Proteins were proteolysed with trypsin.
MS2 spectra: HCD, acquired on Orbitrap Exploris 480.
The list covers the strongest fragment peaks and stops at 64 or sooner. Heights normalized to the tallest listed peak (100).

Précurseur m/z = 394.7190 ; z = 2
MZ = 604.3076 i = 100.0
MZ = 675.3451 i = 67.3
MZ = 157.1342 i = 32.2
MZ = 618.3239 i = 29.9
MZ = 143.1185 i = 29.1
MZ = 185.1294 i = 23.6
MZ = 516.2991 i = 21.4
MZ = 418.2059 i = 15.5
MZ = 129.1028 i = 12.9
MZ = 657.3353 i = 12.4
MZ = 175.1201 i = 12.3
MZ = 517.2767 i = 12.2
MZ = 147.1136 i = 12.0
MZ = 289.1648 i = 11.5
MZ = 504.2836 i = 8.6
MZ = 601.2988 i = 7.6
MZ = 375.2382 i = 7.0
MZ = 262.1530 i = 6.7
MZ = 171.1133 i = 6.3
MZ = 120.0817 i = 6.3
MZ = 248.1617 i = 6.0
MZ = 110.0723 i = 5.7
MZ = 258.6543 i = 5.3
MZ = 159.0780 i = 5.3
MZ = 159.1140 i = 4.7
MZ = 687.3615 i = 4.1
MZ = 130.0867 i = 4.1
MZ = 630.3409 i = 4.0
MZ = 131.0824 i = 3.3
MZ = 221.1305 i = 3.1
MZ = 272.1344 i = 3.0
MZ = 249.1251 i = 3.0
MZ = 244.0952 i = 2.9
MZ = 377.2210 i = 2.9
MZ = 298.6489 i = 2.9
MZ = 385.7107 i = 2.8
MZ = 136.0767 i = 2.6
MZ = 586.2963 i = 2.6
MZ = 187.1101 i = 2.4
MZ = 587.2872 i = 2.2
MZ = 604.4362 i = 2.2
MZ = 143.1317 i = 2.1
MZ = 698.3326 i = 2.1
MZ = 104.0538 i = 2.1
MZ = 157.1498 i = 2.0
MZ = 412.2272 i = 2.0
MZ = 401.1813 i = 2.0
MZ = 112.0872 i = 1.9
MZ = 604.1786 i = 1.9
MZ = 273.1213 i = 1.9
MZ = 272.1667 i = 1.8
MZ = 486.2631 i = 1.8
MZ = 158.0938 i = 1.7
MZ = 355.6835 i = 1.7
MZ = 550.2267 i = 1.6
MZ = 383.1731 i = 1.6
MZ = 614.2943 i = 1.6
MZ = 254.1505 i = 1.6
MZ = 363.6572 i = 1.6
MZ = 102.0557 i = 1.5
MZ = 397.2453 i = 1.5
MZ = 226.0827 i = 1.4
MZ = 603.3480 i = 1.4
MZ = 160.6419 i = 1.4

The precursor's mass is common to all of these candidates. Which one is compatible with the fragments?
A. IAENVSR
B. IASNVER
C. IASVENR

Final answer: C, IASVENR. The b and y ions that match come to 5 for A, 5 for B and 7 for C.

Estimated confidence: 99%
Matched peaks:
175.1201 → y1
289.1648 → y2
418.2059 → y3
517.2767 → y4
604.3076 → y5
675.3451 → y6
185.1294 → b2
158.0938 → y1-NH3
272.1344 → y2-NH3
401.1813 → y3-NH3
586.2963 → y5-H2O
587.2872 → y5-NH3
657.3353 → y6-H2O
254.1505 → b3-H2O
157.1342 → a2
385.7107 → p-H2O++
131.0824 → int(AS-CO)
159.0780 → int(AS)
159.1140 → int(SV-CO)
187.1101 → int(SV)
226.0827 → int(EN-H2O)
244.0952 → int(EN)
102.0557 → immonium E
112.0872 → immonium R-NH3